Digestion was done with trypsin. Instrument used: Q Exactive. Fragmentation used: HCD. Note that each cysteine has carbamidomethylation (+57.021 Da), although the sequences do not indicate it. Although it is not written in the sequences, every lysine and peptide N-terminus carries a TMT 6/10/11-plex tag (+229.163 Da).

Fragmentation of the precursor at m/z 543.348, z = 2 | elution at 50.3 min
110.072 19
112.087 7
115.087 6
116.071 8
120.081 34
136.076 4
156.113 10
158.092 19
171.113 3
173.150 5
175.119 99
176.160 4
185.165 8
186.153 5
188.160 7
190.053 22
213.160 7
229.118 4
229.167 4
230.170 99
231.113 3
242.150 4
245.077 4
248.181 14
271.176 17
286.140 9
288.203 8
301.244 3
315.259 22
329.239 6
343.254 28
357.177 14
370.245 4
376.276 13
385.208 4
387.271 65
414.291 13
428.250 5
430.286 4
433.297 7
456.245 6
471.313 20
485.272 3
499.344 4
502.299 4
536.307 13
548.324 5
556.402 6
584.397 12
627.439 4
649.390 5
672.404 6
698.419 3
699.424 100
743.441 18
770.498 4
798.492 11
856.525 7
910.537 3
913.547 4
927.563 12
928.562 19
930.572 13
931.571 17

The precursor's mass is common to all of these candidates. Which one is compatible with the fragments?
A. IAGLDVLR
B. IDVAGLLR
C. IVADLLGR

Option A.

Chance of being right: 99%
Peak annotations: 699.424: b(5), 230.170: tag ion, 175.119: y(1), 387.271: y(3), 343.254: b(1), 315.259: a(1), 471.313: b(3), 158.092: y(1)-NH3, 743.441: y(7), 271.176: y(2)-NH3, 357.177: internal AGLD, 414.291: b(2), 584.397: b(4), 798.492: b(6), 286.140: internal GLD, 185.165: internal VL-CO, 288.203: y(2), 213.160: internal VL, 112.087: R-NH3 immonium, 672.404: y(6), 556.402: a(4), 370.245: y(3)-NH3, 242.150: internal AGL, 502.299: y(4), 385.208: internal GLDV, 770.498: a(6), 229.118: internal LD, 485.272: y(4)-NH3, 171.113: internal GL